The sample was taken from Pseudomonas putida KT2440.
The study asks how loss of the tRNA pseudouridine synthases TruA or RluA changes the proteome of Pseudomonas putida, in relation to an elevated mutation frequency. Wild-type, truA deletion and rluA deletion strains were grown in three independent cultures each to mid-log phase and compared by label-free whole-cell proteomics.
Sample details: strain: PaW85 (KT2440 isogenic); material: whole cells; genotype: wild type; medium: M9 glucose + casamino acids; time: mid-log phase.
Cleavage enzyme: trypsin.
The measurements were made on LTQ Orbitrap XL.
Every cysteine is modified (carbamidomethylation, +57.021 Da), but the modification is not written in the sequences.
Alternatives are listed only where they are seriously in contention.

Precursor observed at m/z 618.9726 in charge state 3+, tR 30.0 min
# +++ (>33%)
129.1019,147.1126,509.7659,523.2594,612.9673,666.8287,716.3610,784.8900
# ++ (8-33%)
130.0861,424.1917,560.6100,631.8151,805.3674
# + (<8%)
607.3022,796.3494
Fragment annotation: 147.1126 = y1 +K, 509.7659 = y10²⁺, 666.8287 = y13²⁺ +AQD, 716.3610 = y14²⁺ +V, 784.8900 = y15²⁺ +H, 424.1917 = b4, 523.2594 = b5 +V, 805.3674 = b16²⁺, 129.1019 = y1-H2O, 130.0861 = y1-NH3, 612.9673 = precursor-H2O³⁺
Candidate: GTQHVAQDAGNRDTGTVK
Certainty: 0.90
Modifications: none; Share of listed intensity explained: 90%; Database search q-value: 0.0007; Protein: Cold-shock protein (PP_1209, Q88NJ8); Position in protein: 118-135; Taxon: Pseudomonas putida; Precursor neutral mass: 1853.896 Da; Order not shown by the fragments: G1-Q3, A6-D8, A9-T16